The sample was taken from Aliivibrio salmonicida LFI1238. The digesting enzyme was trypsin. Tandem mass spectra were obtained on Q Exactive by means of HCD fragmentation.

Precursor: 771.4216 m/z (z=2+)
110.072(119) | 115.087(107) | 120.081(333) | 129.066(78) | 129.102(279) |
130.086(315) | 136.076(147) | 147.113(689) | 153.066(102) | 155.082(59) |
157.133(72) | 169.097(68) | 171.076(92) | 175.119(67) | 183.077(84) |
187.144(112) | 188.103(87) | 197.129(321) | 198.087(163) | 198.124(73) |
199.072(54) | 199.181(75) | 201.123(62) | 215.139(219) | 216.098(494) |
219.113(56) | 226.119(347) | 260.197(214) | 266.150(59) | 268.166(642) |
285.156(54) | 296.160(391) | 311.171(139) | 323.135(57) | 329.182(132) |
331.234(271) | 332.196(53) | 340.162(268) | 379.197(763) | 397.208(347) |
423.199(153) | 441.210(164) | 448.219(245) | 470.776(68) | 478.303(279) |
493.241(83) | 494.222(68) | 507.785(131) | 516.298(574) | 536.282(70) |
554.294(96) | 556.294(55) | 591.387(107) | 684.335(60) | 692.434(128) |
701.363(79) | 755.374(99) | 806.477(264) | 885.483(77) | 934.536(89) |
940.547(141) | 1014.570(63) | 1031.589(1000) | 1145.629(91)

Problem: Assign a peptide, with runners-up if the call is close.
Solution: [-17.0265]-QAITNPQNTLFAIK (confidence 0.99)

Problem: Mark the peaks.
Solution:
ion	m/z
imm(F)	120.08
y_1-H2O	129.10
y_1-NH3	130.09
y_1	147.11
a_2	155.08
b_2	183.08
int(IT-CO)	187.14
int(TN-CO)	188.10
int(IT-H2O)	197.13
int(TN-H2O)	198.09
int(PQ-CO)	198.12
int(IT)	215.14
int(TN)	216.10
int(FA)	219.11
int(PQ)	226.12
y_2	260.20
a_3	268.17
b_3	296.16
int(ITN-H2O)	311.17
int(ITN)	329.18
y_3	331.23
int(LFA)	332.20
int(NPQ)	340.16
b_4-H2O	379.20
b_4	397.21
int(TNPQ)	441.21
y_4	478.30
b_5-H2O	493.24
b_5-NH3	494.22
y_9-NH3++	507.79
y_9++	516.30
int(PQNTL)	554.29
y_5	591.39
y_6	692.43
int(PQNTLF)	701.36
y_7	806.48
y_8	934.54
y_9-NH3	1014.57
y_9	1031.59
y_10	1145.63